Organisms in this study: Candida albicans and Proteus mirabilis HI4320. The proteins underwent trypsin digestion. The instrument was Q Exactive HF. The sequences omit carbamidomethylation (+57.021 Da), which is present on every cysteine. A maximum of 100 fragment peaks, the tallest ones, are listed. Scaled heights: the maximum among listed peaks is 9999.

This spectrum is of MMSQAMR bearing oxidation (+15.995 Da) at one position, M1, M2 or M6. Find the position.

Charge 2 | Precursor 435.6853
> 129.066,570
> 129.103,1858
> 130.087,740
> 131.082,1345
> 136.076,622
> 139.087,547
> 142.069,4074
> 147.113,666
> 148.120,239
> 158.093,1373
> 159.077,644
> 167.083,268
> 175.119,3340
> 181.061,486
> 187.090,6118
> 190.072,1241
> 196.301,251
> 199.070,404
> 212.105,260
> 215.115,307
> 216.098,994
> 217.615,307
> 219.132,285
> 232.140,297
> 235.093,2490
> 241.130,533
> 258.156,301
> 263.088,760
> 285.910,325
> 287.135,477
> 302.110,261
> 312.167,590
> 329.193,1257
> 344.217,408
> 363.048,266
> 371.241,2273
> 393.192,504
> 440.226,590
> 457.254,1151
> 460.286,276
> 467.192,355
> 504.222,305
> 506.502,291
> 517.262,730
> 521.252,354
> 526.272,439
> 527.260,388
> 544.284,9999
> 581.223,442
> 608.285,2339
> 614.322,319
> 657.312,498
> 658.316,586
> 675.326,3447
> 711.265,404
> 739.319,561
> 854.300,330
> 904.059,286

Ion evidence (b2 at 263.088, y3 at 393.192 and y5 at 608.285) fits M6, not M2. Checked against b2 at 263.088, y5 at 608.285 and y6 at 739.319: M6 fits, no fit for M1. The modification is located at M6, i.e. MMSQAM[Oxidation]R.

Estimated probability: 99%
Annotated peaks: y1-17 (158.093); y1 (175.119); a2 (235.093); y2-64 (258.156); b2 (263.088); y3-64 (329.193); y3 (393.192); y4-64 (457.254); y4-17 (504.222); y4 (521.252); y5-64 (544.284); y5 (608.285); y6-64 (675.326); y6 (739.319)